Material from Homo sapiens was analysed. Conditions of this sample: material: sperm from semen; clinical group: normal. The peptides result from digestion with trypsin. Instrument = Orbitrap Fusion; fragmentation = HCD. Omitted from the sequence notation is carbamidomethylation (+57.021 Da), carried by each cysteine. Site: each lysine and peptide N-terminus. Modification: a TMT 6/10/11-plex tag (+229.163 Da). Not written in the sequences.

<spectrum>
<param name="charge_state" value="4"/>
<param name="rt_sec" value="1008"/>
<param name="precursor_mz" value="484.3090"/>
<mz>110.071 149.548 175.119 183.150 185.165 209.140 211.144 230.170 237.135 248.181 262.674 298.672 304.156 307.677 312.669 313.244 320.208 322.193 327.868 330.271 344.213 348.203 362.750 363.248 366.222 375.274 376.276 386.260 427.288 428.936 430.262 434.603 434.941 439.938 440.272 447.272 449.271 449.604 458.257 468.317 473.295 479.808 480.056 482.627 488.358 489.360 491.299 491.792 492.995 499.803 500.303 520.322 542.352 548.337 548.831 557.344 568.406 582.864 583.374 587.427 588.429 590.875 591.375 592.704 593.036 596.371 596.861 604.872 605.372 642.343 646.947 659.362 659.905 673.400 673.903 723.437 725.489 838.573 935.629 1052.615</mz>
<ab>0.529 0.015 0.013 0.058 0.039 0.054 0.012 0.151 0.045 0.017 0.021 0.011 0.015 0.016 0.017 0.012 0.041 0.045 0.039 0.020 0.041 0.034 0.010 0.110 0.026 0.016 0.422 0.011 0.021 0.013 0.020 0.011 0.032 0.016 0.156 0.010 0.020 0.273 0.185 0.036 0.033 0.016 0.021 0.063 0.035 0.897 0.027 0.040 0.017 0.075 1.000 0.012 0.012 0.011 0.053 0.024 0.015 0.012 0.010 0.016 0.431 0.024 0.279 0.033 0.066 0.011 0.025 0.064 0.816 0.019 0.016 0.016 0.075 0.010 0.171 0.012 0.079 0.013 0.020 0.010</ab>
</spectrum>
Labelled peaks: 376.276 y1, 489.360 y2, 588.429 y3, 725.489 y4, 363.248 y4^2, 838.573 y5, 935.629 y6, 468.317 y6^2, 646.947 y7^2, 492.995 y9^3, 344.213 b1, 458.257 b2, 642.343 b4, 500.303 b5^2, 548.831 b6^2, 605.372 b7^2, 673.903 b8^2, 449.604 b8^3, 723.437 b9^2, 482.627 b9^3, 520.322 b10^3, 491.299 b5-H2O^2, 491.792 b5-NH3^2, 596.371 b7-H2O^2, 596.861 b7-NH3^2, 430.262 a2, 479.808 precursor-H2O^4, 480.056 precursor-NH3^4, 183.150 internal PL-CO, 209.140 internal HV-CO, 211.144 internal PL, 237.135 internal HV, 348.203 internal PLH, 447.272 internal PLHV, 542.352 internal PSK, 568.406 internal KPL, 110.071 Imm-H, 230.170 tag ion
Ranking:
- NNPSKPLHVIK (firm)
PTMs: only the fixed ones; Calculated mass: 1933.2082 Da; Precursor error: -0.6 ppm; Intensity explained: 80%; Cleavages seen: 9 of 10; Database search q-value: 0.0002; From protein: WD repeat-containing protein 1 (WDR1, O75083); Species: Homo sapiens; Observed mass: 1933.207 Da; Residues the ladder does not order: P3-S4